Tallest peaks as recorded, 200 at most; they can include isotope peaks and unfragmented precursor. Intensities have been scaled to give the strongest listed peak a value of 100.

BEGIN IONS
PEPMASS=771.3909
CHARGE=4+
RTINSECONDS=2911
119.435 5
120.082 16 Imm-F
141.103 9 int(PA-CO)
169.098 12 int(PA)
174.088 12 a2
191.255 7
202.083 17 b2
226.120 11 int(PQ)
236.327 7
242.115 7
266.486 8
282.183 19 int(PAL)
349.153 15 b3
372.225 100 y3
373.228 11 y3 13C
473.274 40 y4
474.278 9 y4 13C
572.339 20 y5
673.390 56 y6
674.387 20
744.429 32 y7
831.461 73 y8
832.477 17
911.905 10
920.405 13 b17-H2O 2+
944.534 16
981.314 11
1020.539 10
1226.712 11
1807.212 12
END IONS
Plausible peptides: {"NSFSFSDEKLNSPTDSTPALLSATVTPQK": "highly likely, 90%"}
Elemental formula: C134H212N34O49
Theoretical neutral mass: 3081.5142 Da
Share of listed intensity explained: 77%
Cleavages seen: 8 of 28
Source protein: Regulator of cell cycle RGCC (RGCC, Q9H4X1)
Location: 86-114
Measured neutral mass: 3081.534 Da
Residues the ladder does not order: N1-S2, S4-L21, P27-K29

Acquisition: Taxon: Homo sapiens. Cleavage enzyme: trypsin. Fragmentation type: HCD.